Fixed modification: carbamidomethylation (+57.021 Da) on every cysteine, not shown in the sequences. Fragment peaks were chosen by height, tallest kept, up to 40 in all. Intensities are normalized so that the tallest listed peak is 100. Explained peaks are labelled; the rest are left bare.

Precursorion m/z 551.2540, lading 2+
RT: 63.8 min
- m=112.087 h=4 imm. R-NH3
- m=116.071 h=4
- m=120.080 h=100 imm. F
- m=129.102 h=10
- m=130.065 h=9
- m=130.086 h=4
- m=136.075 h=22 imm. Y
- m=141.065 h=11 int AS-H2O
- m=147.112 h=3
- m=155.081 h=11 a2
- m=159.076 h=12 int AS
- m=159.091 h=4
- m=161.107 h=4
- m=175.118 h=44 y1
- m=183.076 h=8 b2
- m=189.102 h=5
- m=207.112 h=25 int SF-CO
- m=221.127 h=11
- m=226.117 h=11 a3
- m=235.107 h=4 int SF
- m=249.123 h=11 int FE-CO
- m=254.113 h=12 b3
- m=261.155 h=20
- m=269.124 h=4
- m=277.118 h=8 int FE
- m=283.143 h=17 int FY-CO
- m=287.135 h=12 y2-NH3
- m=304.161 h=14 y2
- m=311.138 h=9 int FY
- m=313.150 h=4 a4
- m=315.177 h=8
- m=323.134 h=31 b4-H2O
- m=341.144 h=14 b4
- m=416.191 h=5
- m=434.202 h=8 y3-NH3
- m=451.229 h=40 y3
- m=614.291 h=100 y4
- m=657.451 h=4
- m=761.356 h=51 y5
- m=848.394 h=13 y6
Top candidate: (-17.03)-QAASFYFER
Reliability: 99%
Formula: C52H68N12O15 | Theoretical neutral mass: 1100.4927 Da | Mass error: +0.7 ppm | Explained intensity: 86% | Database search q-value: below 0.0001 | From protein: HAMP domain-containing protein (HMPREF9195_01860, A0AA87TEF3) | Position in protein: 106-114 | Observed mass: 1100.493 Da

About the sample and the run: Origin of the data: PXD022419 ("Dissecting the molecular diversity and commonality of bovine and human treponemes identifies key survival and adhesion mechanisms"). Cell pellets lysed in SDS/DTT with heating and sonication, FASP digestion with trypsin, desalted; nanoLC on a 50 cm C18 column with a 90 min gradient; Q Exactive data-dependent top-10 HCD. Sample conditions: material: cell pellet. Digestion enzyme: trypsin. For these measurements the instrument was Q Exactive.